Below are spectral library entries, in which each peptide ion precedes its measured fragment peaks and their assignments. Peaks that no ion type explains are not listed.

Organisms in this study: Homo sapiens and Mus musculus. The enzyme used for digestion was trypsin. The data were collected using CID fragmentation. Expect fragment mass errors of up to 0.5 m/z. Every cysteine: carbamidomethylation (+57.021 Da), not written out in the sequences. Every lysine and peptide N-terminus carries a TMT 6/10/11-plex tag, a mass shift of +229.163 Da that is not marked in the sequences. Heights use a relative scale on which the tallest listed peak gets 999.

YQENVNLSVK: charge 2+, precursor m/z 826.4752
[365.50,64] (a1)
[376.21,246] (y1)
[393.28,166] (b1)
[475.34,108] (y2)
[493.33,54] (a2)
[521.32,122] (b2)
[562.42,415] (y3)
[650.27,259] (b3)
[675.38,133] (y4)
[746.27,77] (b4-H2O)
[747.49,79] (b4-NH3)
[764.40,225] (b4)
[789.67,380] (y5)
[817.69,999] (prec-H2O²⁺)
[835.43,72] (a5)
[863.61,227] (b5)
[888.53,134] (y6)
[1002.50,288] (y7)
[1131.69,203] (y8)
[1258.59,115] (b9-H2O)
[1259.63,284] (y9 or b9-NH3)
[1276.53,267] (b9)
Confidence: 99%

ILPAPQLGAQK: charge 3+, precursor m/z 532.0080
[288.13,22] (y3²⁺)
[316.70,34] (y4²⁺)
[373.26,128] (y5²⁺)
[376.27,350] (y1)
[377.42,29] (y1 iso1)
[425.27,254] (b6²⁺)
[456.34,35] (b2)
[481.90,584] (b7²⁺)
[485.92,185] (y7²⁺)
[487.34,25] (y2-NH3)
[504.38,406] (y2)
[505.28,37] (y2 iso1)
[510.44,999] (b8²⁺)
[526.08,145] (prec-H2O³⁺)
[545.88,413] (b9²⁺)
[575.37,149] (y3)
[576.39,11] (y3 iso1)
[615.43,33] (y4-NH3)
[624.53,272] (b4)
[632.43,280] (y4)
[633.48,37] (y4 iso1)
[849.56,153] (b6)
[850.60,40] (b6 iso1)
[962.67,11] (b7)
Confidence: 99%

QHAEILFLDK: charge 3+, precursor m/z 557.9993
[348.30,102] (b4²⁺)
[376.12,279] (y1)
[404.87,438] (b5²⁺)
[461.46,989] (b6²⁺)
[491.26,782] (y2)
[492.26,59] (y2 iso1)
[534.92,999] (b7²⁺)
[538.26,243] (a3)
[586.33,40] (y3-H2O)
[591.38,628] (b8²⁺)
[604.39,370] (y3)
[605.30,58] (y3 iso1)
[649.02,242] (b9²⁺ or y9-H2O²⁺)
[751.25,305] (y4)
[752.11,80] (y4 iso1)
[864.32,54] (y5)
Confidence: 98%